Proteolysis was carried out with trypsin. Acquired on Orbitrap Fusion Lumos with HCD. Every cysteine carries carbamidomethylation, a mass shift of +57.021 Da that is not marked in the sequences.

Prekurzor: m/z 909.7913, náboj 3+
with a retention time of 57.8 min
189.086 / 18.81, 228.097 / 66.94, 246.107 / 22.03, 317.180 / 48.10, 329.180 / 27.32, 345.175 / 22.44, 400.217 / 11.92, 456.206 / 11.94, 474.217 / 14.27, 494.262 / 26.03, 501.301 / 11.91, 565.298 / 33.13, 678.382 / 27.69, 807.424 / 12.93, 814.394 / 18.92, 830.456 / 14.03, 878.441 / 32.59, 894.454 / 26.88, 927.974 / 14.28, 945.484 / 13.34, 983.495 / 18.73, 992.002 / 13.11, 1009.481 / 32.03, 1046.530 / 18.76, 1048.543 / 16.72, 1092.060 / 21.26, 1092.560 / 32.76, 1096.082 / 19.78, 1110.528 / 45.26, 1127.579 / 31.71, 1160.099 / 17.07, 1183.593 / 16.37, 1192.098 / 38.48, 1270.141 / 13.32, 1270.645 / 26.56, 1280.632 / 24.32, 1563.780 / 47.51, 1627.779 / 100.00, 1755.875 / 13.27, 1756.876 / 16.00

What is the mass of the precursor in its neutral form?
From (m/z − 1.00728) × 3 we get 2726.352 Da.

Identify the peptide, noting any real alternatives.
STGVEASIQVKPSYGLTDSEIASM(ox)IK - 99%

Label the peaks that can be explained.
{"b2": 189.086, "b3-H2O": 228.097, "b3": 246.107, "a4": 317.180, "int(SIQ)": 329.180, "b4": 345.175, "int(ASIQ)": 400.217, "b5-H2O": 456.206, "b5": 474.217, "y4": 494.262, "y5-CH4SO": 501.301, "y5": 565.298, "y6": 678.382, "y7": 807.424, "y15++": 814.394, "y8-CH4SO": 830.456, "y16++": 878.441, "y8": 894.454, "y17++": 927.974, "y9-CH4SO": 945.484, "y18-NH3++": 983.495, "y18++": 992.002, "y9": 1009.481, "y10-CH4SO": 1046.530, "y19++": 1048.543, "y20++": 1092.060, "y20++ isotope": 1092.560, "y10": 1110.528, "y21++": 1127.579, "y22-CH4SO++": 1160.099, "y22-NH3++": 1183.593, "y22++": 1192.098, "y24++": 1270.141, "y24++ isotope": 1270.645, "y12": 1280.632, "y15-CH4SO": 1563.780, "y15": 1627.779, "y16": 1755.875, "y16 isotope": 1756.876}

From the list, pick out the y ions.
y4, y5, y6, y7, y8, y9, y10, y12, y15, y16, y17, y18, y19, y20, y21, y22 and y24.